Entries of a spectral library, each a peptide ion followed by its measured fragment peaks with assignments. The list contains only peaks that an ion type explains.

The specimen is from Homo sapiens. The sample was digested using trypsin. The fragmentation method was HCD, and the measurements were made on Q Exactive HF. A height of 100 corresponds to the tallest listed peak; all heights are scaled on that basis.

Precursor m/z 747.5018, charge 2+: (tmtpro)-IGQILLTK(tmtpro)
- (418.299, 100%) (b1)
- (603.379, 82%) (b3)
- (552.368, 74%) (y2)
- (716.463, 73%) (b4)
- (829.548, 69%) (b5)
- (665.453, 60%) (y3)
- (451.321, 58%) (y1)
- (778.537, 53%) (y4)
- (305.215, 51%) (intact tag)
- (390.304, 47%) (a1)
- (942.633, 47%) (b6)
- (1076.702, 40%) (y7)
- (475.321, 33%) (b2)
- (891.622, 23%) (y5)
- (575.384, 16%) (a3)
- (1043.682, 16%) (b7)
- (688.470, 16%) (a4)
- (299.172, 11%) (int. GQI)
Estimated probability: 0.99

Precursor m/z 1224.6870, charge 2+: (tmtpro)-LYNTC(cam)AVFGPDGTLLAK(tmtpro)
- (451.321, 100%) (y1)
- (522.359, 67%) (y2)
- (305.215, 64%) (intact tag)
- (1126.592, 58%) (b7)
- (418.299, 41%) (b1)
- (120.081, 41%) (Imm-F)
- (1175.695, 37%) (y9)
- (581.364, 37%) (b2)
- (136.076, 32%) (Imm-Y)
- (1027.518, 31%) (b6)
- (906.596, 30%) (y6)
- (1273.657, 28%) (b8)
- (635.444, 23%) (y3)
- (1322.770, 23%) (y10)
- (390.303, 21%) (a1)
- (956.486, 17%) (b5)
- (695.406, 16%) (b3)
- (1098.599, 15%) (a7)
- (1330.691, 15%) (b9)
- (1118.675, 14%) (y8)
Estimated probability: 0.90

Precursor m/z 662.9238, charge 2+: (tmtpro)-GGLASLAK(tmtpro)
- (451.320, 100%) (y1)
- (305.214, 62%) (intact tag)
- (690.410, 45%) (b5)
- (532.342, 42%) (b3)
- (522.357, 38%) (y2)
- (603.379, 35%) (b4)
- (803.495, 29%) (b6)
- (874.532, 24%) (b7)
- (419.258, 24%) (b2)
- (722.474, 23%) (y4)
- (793.508, 19%) (y5)
- (362.237, 18%) (b1)
- (635.443, 17%) (y3)
- (504.346, 16%) (a3)
- (785.484, 12%) (b6-H2O)
Estimated probability: 0.99